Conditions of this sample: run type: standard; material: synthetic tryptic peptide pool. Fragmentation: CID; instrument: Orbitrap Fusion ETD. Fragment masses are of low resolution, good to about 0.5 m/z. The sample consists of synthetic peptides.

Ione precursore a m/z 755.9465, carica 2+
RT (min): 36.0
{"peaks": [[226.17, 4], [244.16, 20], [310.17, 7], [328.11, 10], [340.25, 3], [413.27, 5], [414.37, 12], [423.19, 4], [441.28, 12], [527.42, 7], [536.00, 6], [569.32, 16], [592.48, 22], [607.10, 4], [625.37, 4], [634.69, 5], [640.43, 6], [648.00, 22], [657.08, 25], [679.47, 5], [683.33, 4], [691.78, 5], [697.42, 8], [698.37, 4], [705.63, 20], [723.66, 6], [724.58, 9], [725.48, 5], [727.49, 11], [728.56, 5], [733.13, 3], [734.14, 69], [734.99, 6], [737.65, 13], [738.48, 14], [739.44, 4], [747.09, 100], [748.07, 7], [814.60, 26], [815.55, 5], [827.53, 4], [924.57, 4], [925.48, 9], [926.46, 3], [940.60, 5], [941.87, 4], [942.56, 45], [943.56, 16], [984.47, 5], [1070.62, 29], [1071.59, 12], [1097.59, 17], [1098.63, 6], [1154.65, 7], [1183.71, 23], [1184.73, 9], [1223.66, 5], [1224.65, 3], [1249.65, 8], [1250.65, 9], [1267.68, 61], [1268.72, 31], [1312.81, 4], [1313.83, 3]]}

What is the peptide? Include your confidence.
- TPELKQSSLLGLPK (confidence 99%)

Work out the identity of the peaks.
747.09 -> p-H2O++, 1267.68 -> b12, 942.56 -> y9, 1268.72 -> b12 13C, 1070.62 -> y10, 814.60 -> y8, 657.08 -> y12++, 1183.71 -> y11, 592.48 -> y11++, 648.00 -> y12-H2O++, 244.16 -> y2, 705.63 -> y13++, 1097.59 -> b10, 943.56 -> y9 13C, 569.32 -> b5, 414.37 -> y4, 1071.59 -> y10 13C, 441.28 -> b4, 727.49 -> y7, 328.11 -> b3, 925.48 -> y9-NH3, 1184.73 -> y11 13C, 1250.65 -> b12-NH3, 697.42 -> b6, 1249.65 -> b12-H2O, 1154.65 -> b11, 310.17 -> b3-H2O, 527.42 -> y5, 1098.63 -> b10 13C, 536.00 -> y10++, 640.43 -> y6, 679.47 -> b6-H2O, 728.56 -> y7 13C, 815.55 -> y8 13C, 413.27 -> a4, 984.47 -> b9, 1312.81 -> y12, 423.19 -> b4-H2O, 698.37 -> b6 13C, 924.57 -> y9-H2O, 226.17 -> y2-H2O, 340.25 -> y3-NH3, 926.46 -> y9-NH3 13C, 1313.83 -> y12 13C

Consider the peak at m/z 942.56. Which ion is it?
The m/z 942.56 peak is y9, meaning the last 9 residues (QSSLLGLPK), charge 1+.